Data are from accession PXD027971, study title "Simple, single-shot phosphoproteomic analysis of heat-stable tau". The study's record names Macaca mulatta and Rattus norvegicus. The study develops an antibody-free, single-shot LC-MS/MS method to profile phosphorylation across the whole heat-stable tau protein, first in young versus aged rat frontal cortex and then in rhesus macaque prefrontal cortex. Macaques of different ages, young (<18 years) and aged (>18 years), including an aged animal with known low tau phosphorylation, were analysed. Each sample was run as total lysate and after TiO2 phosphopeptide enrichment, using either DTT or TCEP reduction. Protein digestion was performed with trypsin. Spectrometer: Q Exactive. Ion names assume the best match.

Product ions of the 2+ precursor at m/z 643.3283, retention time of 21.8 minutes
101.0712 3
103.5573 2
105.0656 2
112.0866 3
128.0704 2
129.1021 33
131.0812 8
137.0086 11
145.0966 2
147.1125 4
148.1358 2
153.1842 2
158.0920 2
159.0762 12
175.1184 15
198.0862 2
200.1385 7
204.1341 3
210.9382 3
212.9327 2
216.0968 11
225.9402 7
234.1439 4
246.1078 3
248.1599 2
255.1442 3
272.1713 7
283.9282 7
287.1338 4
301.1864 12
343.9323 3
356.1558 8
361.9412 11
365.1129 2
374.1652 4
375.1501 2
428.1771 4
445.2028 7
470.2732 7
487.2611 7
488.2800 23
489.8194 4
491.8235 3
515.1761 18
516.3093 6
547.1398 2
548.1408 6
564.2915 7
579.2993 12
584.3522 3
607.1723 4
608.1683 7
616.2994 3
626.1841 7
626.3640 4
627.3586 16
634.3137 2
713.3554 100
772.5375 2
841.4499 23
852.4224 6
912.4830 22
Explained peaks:
* 175.1184 = y1 +R
* 272.1713 = y2 +P
* 487.2611 = y4 +SQ
* 616.2994 = y5 +E
* 713.3554 = y6 +P
* 841.4499 = y7 +K
* 912.4830 = y8 +A
* 564.2915 = y10 2+ +SQ
* 159.0762 = b2 +SA
* 246.1078 = b3 +S
* 374.1652 = b4 +Q
* 445.2028 = b5 +A
* 158.0920 = y1-NH3
* 255.1442 = y2-NH3
* 356.1558 = b4-H2O
* 428.1771 = b5-NH3
* 131.0812 = a2
* 198.0862 = internal-SQ-H2O
* 200.1385 = internal-AK
* 216.0968 = internal-SQ
* 287.1338 = internal-ASQ
* 101.0712 = imm. Q
* 112.0866 = imm. R-NH3
Candidate: SASQAKPESQPR
Estimated probability: 0.99
Alternative assignments: n/a
Formula: C52H88N18O20
Monoisotopic mass: 1284.6422 Da
Error: -0.1 ppm
Share of listed intensity explained: 51%
Bonds covered: 9 of 11
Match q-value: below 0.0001
Source protein: Transcription elongation factor A like 5 (TCEAL5, F6XD25)
Protein positions: 90-101
Protein's organism: Macaca mulatta
Stretches of unproven order: S1-A2, S9-Q10